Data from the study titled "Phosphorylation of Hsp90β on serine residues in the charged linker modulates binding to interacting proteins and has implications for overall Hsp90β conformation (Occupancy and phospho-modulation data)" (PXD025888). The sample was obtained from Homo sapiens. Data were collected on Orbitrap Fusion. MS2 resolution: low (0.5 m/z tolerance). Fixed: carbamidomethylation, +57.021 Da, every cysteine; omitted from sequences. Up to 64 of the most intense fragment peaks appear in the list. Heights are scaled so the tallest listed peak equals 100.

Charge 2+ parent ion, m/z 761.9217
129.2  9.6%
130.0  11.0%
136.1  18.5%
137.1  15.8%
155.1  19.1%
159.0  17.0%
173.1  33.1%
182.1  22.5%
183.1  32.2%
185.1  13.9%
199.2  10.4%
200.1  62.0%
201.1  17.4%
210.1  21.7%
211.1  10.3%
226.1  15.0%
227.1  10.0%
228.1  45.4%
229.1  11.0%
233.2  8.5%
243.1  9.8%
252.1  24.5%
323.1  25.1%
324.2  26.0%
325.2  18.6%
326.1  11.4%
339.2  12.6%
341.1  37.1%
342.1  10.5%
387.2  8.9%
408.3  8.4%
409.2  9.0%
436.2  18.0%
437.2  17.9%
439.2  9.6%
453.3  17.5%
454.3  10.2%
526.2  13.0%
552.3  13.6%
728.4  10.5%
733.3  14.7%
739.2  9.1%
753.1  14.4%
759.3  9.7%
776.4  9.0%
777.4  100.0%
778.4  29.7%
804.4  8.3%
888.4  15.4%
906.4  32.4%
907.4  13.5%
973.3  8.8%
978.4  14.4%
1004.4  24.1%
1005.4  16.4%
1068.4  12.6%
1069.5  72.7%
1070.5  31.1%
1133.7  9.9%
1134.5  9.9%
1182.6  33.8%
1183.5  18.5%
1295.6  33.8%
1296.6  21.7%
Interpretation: QVLLYEPQVNSPK[Label:13C(6)15N(2)]
Match probability: 0.99
PTMs: a heavy SILAC label on K13; Molecular formula: C63[13C]6H111N15[15N]2O21; Theoretical neutral mass: 1521.8282 Da; Mass error: +0.4 ppm; Intensity explained: 58%; Taxon: Homo sapiens; Order taken from the database: Q1-V2, P7-Q8
Labelled peaks:
129.2  9.6% (?)
130.0  11.0% (?)
136.1  18.5% (Imm-Y)
137.1  15.8% (?)
155.1  19.1% (y1)
159.0  17.0% (?)
173.1  33.1% (?)
182.1  22.5% (?)
183.1  32.2% (?)
185.1  13.9% (?)
199.2  10.4% (?)
200.1  62.0% (a2)
201.1  17.4% (?)
210.1  21.7% (b2-H2O)
211.1  10.3% (?)
226.1  15.0% (?)
227.1  10.0% (?)
228.1  45.4% (b2)
229.1  11.0% (?)
233.2  8.5% (?)
243.1  9.8% (?)
252.1  24.5% (y2)
323.1  25.1% (b3-H2O)
324.2  26.0% (b3-NH3)
325.2  18.6% (?)
326.1  11.4% (?)
339.2  12.6% (y3)
341.1  37.1% (b3)
342.1  10.5% (?)
387.2  8.9% (?)
408.3  8.4% (?)
409.2  9.0% (?)
436.2  18.0% (b4-H2O)
437.2  17.9% (?)
439.2  9.6% (?)
453.3  17.5% (y4)
454.3  10.2% (b4)
526.2  13.0% (?)
552.3  13.6% (y5)
728.4  10.5% (b6-H2O)
733.3  14.7% (?)
739.2  9.1% (?)
753.1  14.4% (prec-H2O++)
759.3  9.7% (?)
776.4  9.0% (?)
777.4  100.0% (y7)
778.4  29.7% (y7 13C)
804.4  8.3% (?)
888.4  15.4% (y8-H2O)
906.4  32.4% (y8)
907.4  13.5% (y8 13C)
973.3  8.8% (?)
978.4  14.4% (?)
1004.4  24.1% (?)
1005.4  16.4% (?)
1068.4  12.6% (?)
1069.5  72.7% (y9)
1070.5  31.1% (?)
1133.7  9.9% (?)
1134.5  9.9% (?)
1182.6  33.8% (y10)
1183.5  18.5% (y10 13C)
1295.6  33.8% (y11)
1296.6  21.7% (y11 13C)